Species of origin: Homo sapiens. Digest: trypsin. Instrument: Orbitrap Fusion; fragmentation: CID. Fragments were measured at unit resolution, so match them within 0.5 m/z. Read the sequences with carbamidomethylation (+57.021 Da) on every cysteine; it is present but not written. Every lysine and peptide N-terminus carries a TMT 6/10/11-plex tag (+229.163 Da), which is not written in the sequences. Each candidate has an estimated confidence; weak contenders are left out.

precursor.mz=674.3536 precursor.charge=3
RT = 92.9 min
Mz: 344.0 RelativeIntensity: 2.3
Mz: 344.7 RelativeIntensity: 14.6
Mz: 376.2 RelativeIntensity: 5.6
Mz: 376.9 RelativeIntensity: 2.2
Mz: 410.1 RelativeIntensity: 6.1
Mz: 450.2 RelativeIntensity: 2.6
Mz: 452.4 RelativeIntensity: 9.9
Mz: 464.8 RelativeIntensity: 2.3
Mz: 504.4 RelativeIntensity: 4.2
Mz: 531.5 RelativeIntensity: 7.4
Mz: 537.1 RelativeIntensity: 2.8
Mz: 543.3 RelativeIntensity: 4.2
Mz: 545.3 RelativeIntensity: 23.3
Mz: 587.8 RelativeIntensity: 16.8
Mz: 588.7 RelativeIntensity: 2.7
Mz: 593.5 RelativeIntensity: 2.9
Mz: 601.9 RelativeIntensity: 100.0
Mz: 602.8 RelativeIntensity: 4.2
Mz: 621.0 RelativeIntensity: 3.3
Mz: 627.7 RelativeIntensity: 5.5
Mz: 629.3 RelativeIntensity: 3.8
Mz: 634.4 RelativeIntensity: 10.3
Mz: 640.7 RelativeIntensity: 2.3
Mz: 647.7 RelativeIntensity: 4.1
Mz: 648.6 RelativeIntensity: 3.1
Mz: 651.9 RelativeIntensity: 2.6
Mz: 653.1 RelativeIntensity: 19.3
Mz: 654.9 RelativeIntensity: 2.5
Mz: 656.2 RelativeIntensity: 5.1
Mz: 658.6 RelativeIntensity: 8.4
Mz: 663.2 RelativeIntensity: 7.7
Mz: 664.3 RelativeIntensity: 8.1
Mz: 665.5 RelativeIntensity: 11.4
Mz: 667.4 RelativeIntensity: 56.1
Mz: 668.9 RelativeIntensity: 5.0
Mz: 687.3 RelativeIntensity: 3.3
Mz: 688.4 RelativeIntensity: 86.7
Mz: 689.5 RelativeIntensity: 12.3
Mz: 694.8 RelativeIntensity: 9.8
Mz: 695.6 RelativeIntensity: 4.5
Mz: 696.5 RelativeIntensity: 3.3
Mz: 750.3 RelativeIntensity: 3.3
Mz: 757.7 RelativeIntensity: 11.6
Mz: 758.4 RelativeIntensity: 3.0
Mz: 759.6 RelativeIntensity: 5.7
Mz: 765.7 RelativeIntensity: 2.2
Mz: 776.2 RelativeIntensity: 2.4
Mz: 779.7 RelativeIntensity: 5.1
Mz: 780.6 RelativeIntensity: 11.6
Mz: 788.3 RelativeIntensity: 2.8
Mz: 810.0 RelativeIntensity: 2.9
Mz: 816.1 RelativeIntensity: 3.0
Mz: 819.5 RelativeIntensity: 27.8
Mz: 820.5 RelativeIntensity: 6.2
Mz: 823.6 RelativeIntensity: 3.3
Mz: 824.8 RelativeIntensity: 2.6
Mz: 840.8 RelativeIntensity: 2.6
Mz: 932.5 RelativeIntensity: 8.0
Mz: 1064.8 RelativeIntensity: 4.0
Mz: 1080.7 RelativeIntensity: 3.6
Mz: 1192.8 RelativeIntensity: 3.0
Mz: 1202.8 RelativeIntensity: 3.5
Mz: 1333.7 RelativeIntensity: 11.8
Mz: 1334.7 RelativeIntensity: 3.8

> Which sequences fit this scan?
VYHCNWLMPSQK
Confidence: high

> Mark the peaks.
{"344.7": "y4++", "376.2": "y1", "452.4": "b5++", "504.4": "y2", "545.3": "b6++", "601.9": "b7++", "629.3": "b3", "658.6": "b8-H2O++", "667.4": "b8++", "688.4": "y4", "689.5": "y4 M+1", "759.6": "b10++", "819.5": "y5", "820.5": "y5 M+1", "823.6": "b11++", "932.5": "y6", "1333.7": "b8", "1334.7": "b8 M+1"}

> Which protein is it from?
Inositol 1,4,5-trisphosphate-gated calcium channel ITPR1 (ITPR1, Q14643), residues 1528 to 1539.

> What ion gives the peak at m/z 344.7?
It is y4++ at m/z 344.7: the last 4 residues (PSQK), charge 2+.